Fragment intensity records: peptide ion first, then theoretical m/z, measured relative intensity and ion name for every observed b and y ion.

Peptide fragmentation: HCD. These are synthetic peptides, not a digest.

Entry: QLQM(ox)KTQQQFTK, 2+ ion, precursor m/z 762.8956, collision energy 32
147.1128(56.3) [y1]
242.1499(30.9) [b2]
248.1605(76.4) [y2]
370.2085(23.6) [b3]
395.2289(43.6) [y3]
504.7773(9.1) [y8^2]
523.2875(23.6) [y4]
651.3461(27.3) [y5]
698.8663(10.9) [y11^2]
779.4046(34.5) [y6]
880.4523(100.0) [y7]
1008.5472(60.0) [y8]
1283.6412(20.0) [y10]

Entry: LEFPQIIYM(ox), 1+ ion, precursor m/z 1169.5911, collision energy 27
166.0532(5.0) [y1]
329.1166(21.0) [y2]
390.2024(12.0) [b3]
442.2006(8.0) [y3]
487.2551(3.0) [b4]
555.2847(14.0) [y4]
615.3137(44.0) [b5]
728.3978(100.0) [b6]
780.3961(88.0) [y6]
841.4818(58.0) [b7]
927.4645(30.0) [y7]
1004.5452(17.0) [b8]

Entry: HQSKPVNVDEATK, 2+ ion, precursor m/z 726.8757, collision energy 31
147.1128(8.0) [y1]
248.1605(21.0) [y2]
266.1248(100.0) [b2]
319.1976(16.0) [y3]
353.1568(15.0) [b3]
448.2402(21.0) [y4]
481.2518(23.0) [b4]
503.2592(6.0) [b9^2]
550.8010(3.0) [y10^2]
563.2672(10.0) [y5]
567.7805(7.0) [b10^2]
594.3170(3.0) [y11^2]
603.2991(10.0) [b11^2]
653.8229(10.0) [b12^2]
658.3463(27.0) [y12^2]
662.3356(6.0) [y6]
677.3729(4.0) [b6]
776.3785(10.0) [y7]
875.4469(3.0) [y8]
890.4843(4.0) [b8]
972.4996(87.0) [y9]
1005.5112(11.0) [b9]
1100.5946(13.0) [y10]
1134.5538(6.0) [b10]
1187.6266(78.0) [y11]
1205.5909(13.0) [b11]
1315.6852(7.0) [y12]

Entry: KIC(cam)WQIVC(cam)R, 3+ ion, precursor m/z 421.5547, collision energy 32
175.1190(30.0) [y1]
217.6126(4.0) [y3^2]
242.1863(4.0) [b2]
294.6518(4.0) [b4^2]
335.1496(41.0) [y2]
402.2169(12.0) [b3]
434.2180(100.0) [y3]
547.3021(62.0) [y4]
588.2963(9.0) [b4]
675.3607(4.0) [y5]
716.3549(8.0) [b5]
829.4389(1.0) [b6]

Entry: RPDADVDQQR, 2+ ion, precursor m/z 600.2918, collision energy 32
175.1190(23.0) [y1]
254.1611(29.0) [b2]
303.1775(4.0) [y2]
369.1881(48.0) [b3]
385.1774(3.0) [b7^2]
431.2361(100.0) [y3]
440.2252(4.0) [b4]
449.2067(3.0) [b8^2]
513.2360(1.0) [b9^2]
522.2413(9.0) [y9^2]
546.2631(4.0) [y4]
555.2521(46.0) [b5]
645.3315(49.0) [y5]
654.3206(14.0) [b6]
760.3584(5.0) [y6]
769.3475(81.0) [b7]
831.3955(52.0) [y7]
897.4061(11.0) [b8]
946.4225(22.0) [y8]
1025.4647(9.0) [b9]
1043.4752(28.0) [y9]

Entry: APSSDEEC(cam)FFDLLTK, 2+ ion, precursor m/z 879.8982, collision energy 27
147.1128(10.0) [y1]
169.0972(20.0) [b2]
248.1605(34.0) [y2]
256.1292(15.0) [b3]
343.1612(6.0) [b4]
361.2445(19.0) [y3]
458.1881(17.0) [b5]
474.3286(26.0) [y4]
587.2308(11.0) [b6]
589.3555(16.0) [y5]
716.2733(14.0) [b7]
736.4240(16.0) [y6]
795.8533(4.0) [y13^2]
844.3796(100.0) [y14^2]
876.3040(6.0) [b8]
883.4924(16.0) [y7]
1023.3724(8.0) [b9]
1043.5231(30.0) [y8]
1170.4408(4.0) [b10]
1172.5657(25.0) [y9]
1285.4678(19.0) [b11]
1301.6083(20.0) [y10]
1398.5519(11.0) [b12]
1416.6351(17.0) [y11]
1503.6672(18.0) [y12]
1511.6359(5.0) [b13]
1590.6992(33.0) [y13]
1612.6836(1.0) [b14]

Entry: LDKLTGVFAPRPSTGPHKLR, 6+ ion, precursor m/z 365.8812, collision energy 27
175.1190(4.0) [y1]
277.1821(3.0) [y4^2]
288.2030(4.0) [y2]
325.7085(5.0) [y5^2]
354.2192(5.0) [y6^2]
357.2133(1.0) [b3]
364.2211(2.0) [b7^2]
383.5598(2.0) [y10^3]
404.7430(2.0) [y7^2]
415.9107(100.0) [y11^3]
416.2980(10.0) [y3]
439.5897(18.0) [y12^3]
448.2591(1.0) [y8^2]
488.6125(6.0) [y13^3]
496.7854(4.0) [y9^2]
553.3569(7.0) [y4]
623.3624(3.0) [y11^2]
628.3665(6.0) [b6]
650.4097(1.0) [y5]
658.8809(1.0) [y12^2]
727.4349(10.0) [b7]

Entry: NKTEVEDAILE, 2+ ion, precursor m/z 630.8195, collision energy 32
148.0604(46.0) [y1]
243.1452(9.0) [b2]
261.1445(97.0) [y2]
344.1928(3.0) [b3]
351.1768(1.0) [b6^2]
374.2286(2.0) [y3]
408.6903(15.0) [b7^2]
444.2089(11.0) [b8^2]
473.2354(7.0) [b4]
572.3038(13.0) [b5]
689.3352(2.0) [y6]
701.3464(9.0) [b6]
816.3734(26.0) [b7]
887.4105(100.0) [b8]
1000.4946(82.0) [b9]
1113.5786(6.0) [b10]

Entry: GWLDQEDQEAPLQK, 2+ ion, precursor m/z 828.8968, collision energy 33
147.1128(12.0) [y1]
244.1080(81.0) [b2]
275.1714(16.0) [y2]
388.2554(6.0) [y3]
472.2191(3.0) [b4]
485.3082(100.0) [y4]
556.3453(26.0) [y5]
600.2776(1.0) [b5]
685.3879(6.0) [y6]
729.3203(2.0) [b6]
813.4465(5.0) [y7]
928.4734(16.0) [y8]
1057.5160(12.0) [y9]
1172.4855(1.0) [b10]
1185.5746(6.0) [y10]
1300.6016(19.0) [y11]
1413.6857(5.0) [y12]

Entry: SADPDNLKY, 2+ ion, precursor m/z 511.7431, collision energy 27
159.0764(58.0) [b2]
182.0812(14.0) [y1]
274.1034(43.0) [b3]
310.1761(10.0) [y2]
375.1951(30.0) [y6^2]
423.2602(3.0) [y3]
432.7085(21.0) [y7^2]
537.3031(6.0) [y4]
600.2260(1.0) [b6]
652.3301(8.0) [y5]
713.3101(7.0) [b7]
749.3828(100.0) [y6]
864.4098(56.0) [y7]
935.4469(3.0) [y8]

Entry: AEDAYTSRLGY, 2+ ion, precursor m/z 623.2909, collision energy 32
182.0812(9.0) [y1]
201.0870(43.0) [b2]
239.1026(6.0) [y2]
316.1139(60.0) [b3]
352.1867(2.0) [y3]
387.1510(14.0) [b4]
430.2191(1.0) [y7^2]
508.2878(6.0) [y4]
550.2144(2.0) [b5]
595.3198(32.0) [y5]
696.3675(100.0) [y6]
859.4308(93.0) [y7]
894.3952(10.0) [b8]
930.4680(46.0) [y8]
1007.4792(2.0) [b9]
1045.4949(82.0) [y9]
1064.5007(4.0) [b10]
1174.5375(2.0) [y10]

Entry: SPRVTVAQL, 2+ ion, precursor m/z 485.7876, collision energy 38
132.1019(28.0) [y1]
185.0921(1.0) [b2]
260.1605(5.0) [y2]
271.1583(7.0) [b5^2]
341.1932(10.0) [b3]
356.2110(2.0) [b7^2]
440.2616(7.0) [b4]
541.3093(59.0) [b5]
640.3777(100.0) [b6]
711.4148(86.0) [b7]
786.4832(1.0) [y7]
839.4734(25.0) [b8]

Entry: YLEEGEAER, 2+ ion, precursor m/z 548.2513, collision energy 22
175.1190(3.0) [y1]
277.1547(54.0) [b2]
304.1616(3.0) [y2]
375.1987(7.0) [y3]
406.1973(13.0) [b3]
410.1776(7.0) [y7^2]
466.7196(6.0) [y8^2]
504.2412(4.0) [y4]
535.2399(8.0) [b4]
561.2627(26.0) [y5]
592.2613(1.0) [b5]
690.3053(29.0) [y6]
721.3039(2.0) [b6]
819.3479(100.0) [y7]
932.4319(9.0) [y8]

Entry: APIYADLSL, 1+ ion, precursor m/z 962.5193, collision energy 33
132.1019(4.0) [y1]
169.0972(85.0) [b2]
219.1339(15.0) [y2]
282.1812(100.0) [b3]
332.2180(5.0) [y3]
445.2445(100.0) [b4]
516.2817(32.0) [b5]
631.3086(90.0) [b6]
681.3454(8.0) [y6]
744.3926(13.0) [b7]
831.4247(5.0) [b8]